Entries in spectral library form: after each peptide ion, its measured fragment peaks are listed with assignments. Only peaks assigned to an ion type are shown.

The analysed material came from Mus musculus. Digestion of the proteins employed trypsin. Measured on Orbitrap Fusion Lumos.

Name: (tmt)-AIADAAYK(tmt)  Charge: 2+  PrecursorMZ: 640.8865
136.0759; 23 (imm Y)
230.1705; 100 (whole tag)
273.2128; 19 (a1)
301.2078; 32 (b1)
376.2764; 39 (y1)
386.2974; 7 (a2)
414.2920; 17 (b2)
485.3293; 7 (b3)
539.3401; 14 (y2)
600.3568; 35 (b4)
671.3942; 16 (b5)
681.4143; 24 (y4)
742.4308; 15 (b6)
796.4412; 7 (y5)
867.4787; 11 (y6)
905.4940; 5 (b7)
980.5626; 7 (y7)
Probability correct: 0.99

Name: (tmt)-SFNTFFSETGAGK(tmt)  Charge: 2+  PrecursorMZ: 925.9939
120.0809; 26 (imm F)
230.1707; 100 (whole tag)
289.2081; 9 (a1)
317.2032; 18 (b1)
376.2767; 14 (y1)
433.2984; 22 (y2)
436.2770; 10 (a2)
464.2718; 12 (b2)
550.3207; 8 (a3)
561.3574; 12 (y4)
578.3156; 18 (b3)
651.3693; 12 (a4)
662.4068; 12 (y5)
679.3641; 15 (b4)
791.4478; 4 (y6)
798.4379; 8 (a5)
808.4198; 3 (b5-H2O)
826.4337; 10 (b5)
878.4816; 8 (y7)
945.5060; 4 (a6)
973.5020; 5 (b6)
1025.5522; 5 (y8)
1161.5804; 4 (a8)
1189.5801; 4 (b8)
Probability correct: 0.99

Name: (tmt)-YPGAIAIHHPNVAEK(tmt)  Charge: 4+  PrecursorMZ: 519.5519
184.1084; 3 (int PN-CO)
212.1034; 14 (int PN)
230.1707; 39 (whole tag)
235.1194; 7 (int HP)
244.1580; 4 (y2-H2O²⁺)
247.1306; 8 (int HH-CO)
251.1507; 8 (int IH)
275.1256; 20 (int HH)
311.1720; 5 (int PNV)
322.1881; 23 (int AIH)
349.1626; 4 (int HPN)
365.2394; 12 (a1)
376.2766; 41 (y1)
388.2100; 11 (int IHH)
393.2343; 56 (b1)
443.7638; 3 (y6²⁺)
459.2470; 11 (int AIHH)
467.5936; 2 (b11³⁺)
487.3083; 7 (y2-H2O)
490.2875; 3 (b2)
503.2883; 11 (y7-H2O²⁺)
505.3194; 43 (y2)
512.2939; 6 (y7²⁺)
526.8089; 9 (b8²⁺)
547.3088; 58 (b3)
576.3564; 44 (y3)
580.8237; 3 (y8²⁺)
590.3507; 36 (a4)
595.3383; 6 (b9²⁺)
618.3459; 100 (b4)
672.8836; 4 (y10²⁺)
675.4249; 12 (y4)
700.8859; 6 (b11²⁺)
703.4351; 5 (a5)
731.4301; 19 (b5)
772.4406; 5 (y5-NH3)
789.4683; 9 (y5)
802.4670; 24 (b6)
868.5095; 3 (y6-H2O)
869.4949; 5 (y6-NH3)
886.5204; 66 (y6)
915.5508; 19 (b7)
1023.5805; 3 (y7)
1052.6090; 7 (b8)
Probability correct: 0.99

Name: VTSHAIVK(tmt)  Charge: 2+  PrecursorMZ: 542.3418
173.1288; 10 (a2)
181.1087; 10 (int HA-CO)
183.1131; 7 (b2-H2O)
185.1286; 4 (int AI)
197.1035; 23 (int SH-CO)
207.0880; 6 (int SH-H2O)
209.1036; 30 (int HA)
225.0985; 39 (int SH)
230.1705; 62 (whole tag)
278.1250; 8 (int SHA-H2O)
296.1358; 24 (int SHA)
308.1359; 4 (int TSH-H2O)
322.1877; 5 (int HAI)
326.1464; 10 (int TSH)
376.2761; 86 (y1)
397.1837; 11 (int TSHA)
397.2197; 19 (a4)
398.7661; 15 (y5²⁺)
407.2041; 5 (b4-H2O)
409.2195; 4 (int SHAI)
425.2149; 9 (b4)
468.2564; 12 (a5)
475.3444; 100 (y2)
496.2518; 17 (b5)
588.4282; 90 (y3)
659.4653; 98 (y4)
796.5234; 6 (y5)
883.5549; 5 (y6)
Probability correct: 0.99

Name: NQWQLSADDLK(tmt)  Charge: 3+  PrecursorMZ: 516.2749
141.0661; 4 (int SA-H2O)
159.0767; 11 (int SA)
159.0920; 19 (imm W)
183.1131; 4 (int LS-H2O)
187.0716; 5 (int AD)
201.1237; 9 (int LS)
226.0826; 11 (b2-NH3)
230.1705; 28 (whole tag)
231.0615; 3 (int DD)
243.1091; 36 (b2)
274.1038; 4 (int SAD)
302.0987; 3 (int ADD)
315.1457; 14 (int QW)
359.2499; 3 (y1-NH3)
376.2763; 100 (y1)
412.1621; 5 (b3-NH3)
429.1885; 17 (b3)
489.3603; 36 (y2)
557.2471; 10 (b4)
604.3871; 19 (y3)
653.3048; 2 (b5-NH3)
670.3314; 2 (b5)
701.4028; 3 (y4-H2O)
719.4140; 13 (y4)
790.4521; 5 (y5)
877.4821; 4 (y6)
Probability correct: 0.99

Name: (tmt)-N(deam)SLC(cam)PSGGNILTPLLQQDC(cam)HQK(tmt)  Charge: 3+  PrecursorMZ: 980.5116
133.0433; 14 (imm C(cam))
157.0974; 6 (int PS-CO)
167.0818; 7 (int PS-H2O)
183.1495; 25 (int PL-CO)
185.0923; 7 (int PS)
211.1444; 27 (int PL)
215.1393; 7 (int LT)
230.1705; 56 (whole tag)
242.1502; 5 (int LQ)
294.1816; 5 (int LTP-H2O)
298.0972; 6 (int C(cam)H)
299.1354; 10 (int PSGG)
312.1921; 5 (int LTP)
324.2287; 8 (int PLL)
345.1976; 78 (b1)
376.2762; 41 (y1)
413.1784; 27 (int PSGGN)
432.2294; 15 (b2)
452.2870; 5 (int PLLQ)
487.3081; 12 (y2-NH3)
504.3349; 41 (y2)
517.3185; 11 (a3)
526.2623; 10 (int PSGGNI)
545.3138; 34 (b3)
641.3936; 22 (y3)
677.3502; 27 (a4)
705.3448; 100 (b4)
801.4241; 24 (y4)
889.4300; 12 (b6)
916.4498; 14 (y5)
946.4510; 8 (b7)
1003.4721; 17 (b8)
1027.4849; 9 (y6-NH3)
1044.5083; 10 (y6)
1089.5193; 9 (a9)
1117.5148; 60 (b9)
1155.5430; 10 (y7-NH3)
1172.5651; 6 (y7)
1202.6031; 7 (a10)
1230.6003; 11 (b10)
1285.6495; 6 (y8)
1343.6821; 5 (b11)
1495.7875; 10 (y10)
1496.7874; 11 (y10 M+1)
Probability correct: 0.99